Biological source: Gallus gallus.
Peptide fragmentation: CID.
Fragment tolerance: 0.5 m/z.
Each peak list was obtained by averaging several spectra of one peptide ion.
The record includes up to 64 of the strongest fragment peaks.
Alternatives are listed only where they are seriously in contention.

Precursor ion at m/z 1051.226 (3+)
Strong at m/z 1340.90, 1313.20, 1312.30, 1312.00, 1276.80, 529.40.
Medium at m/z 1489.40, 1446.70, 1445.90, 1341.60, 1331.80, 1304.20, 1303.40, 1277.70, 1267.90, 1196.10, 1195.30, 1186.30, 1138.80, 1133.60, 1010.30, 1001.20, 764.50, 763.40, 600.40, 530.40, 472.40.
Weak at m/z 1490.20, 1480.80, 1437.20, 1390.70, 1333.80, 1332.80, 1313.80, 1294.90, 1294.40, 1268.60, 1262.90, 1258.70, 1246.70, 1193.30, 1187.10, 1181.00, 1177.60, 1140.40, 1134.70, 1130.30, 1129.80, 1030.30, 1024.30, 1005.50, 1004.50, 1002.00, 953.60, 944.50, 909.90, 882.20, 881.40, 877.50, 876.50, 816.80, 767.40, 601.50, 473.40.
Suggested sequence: AGSSHEVVPSLLQTLLEGSIEQLYAGPISR
Confidence in the match: 99%
Not ruled out: none in contention
Mods: none | Theoretical neutral mass: 3150.6561 Da | Intensity explained: 71% | Backbone bonds with an ion: 12 of 29
Marked peaks: 472.40 (y4), 473.40 (y4+i), 529.40 (y5), 530.40 (y5+i), 600.40 (y6), 601.50 (y6+i), 763.40 (y7), 764.50 (y7+i), 767.40 (b8), 876.50 (y8), 877.50 (y8+i), 1001.20 (b20-H2O^2), 1004.50 (y9), 1005.50 (y9+i), 1010.30 (b20^2), 1133.60 (y10), 1134.70 (y10+i), 1138.80 (b22^2), 1186.30 (b23-H2O^2), 1195.30 (b23^2), 1246.70 (y11), 1267.90 (b24-H2O^2), 1276.80 (b24^2), 1303.40 (b25-H2O^2), 1312.30 (b25^2), 1331.80 (b26-H2O^2), 1340.90 (b26^2), 1390.70 (y13), 1445.90 (b28^2), 1489.40 (b29^2)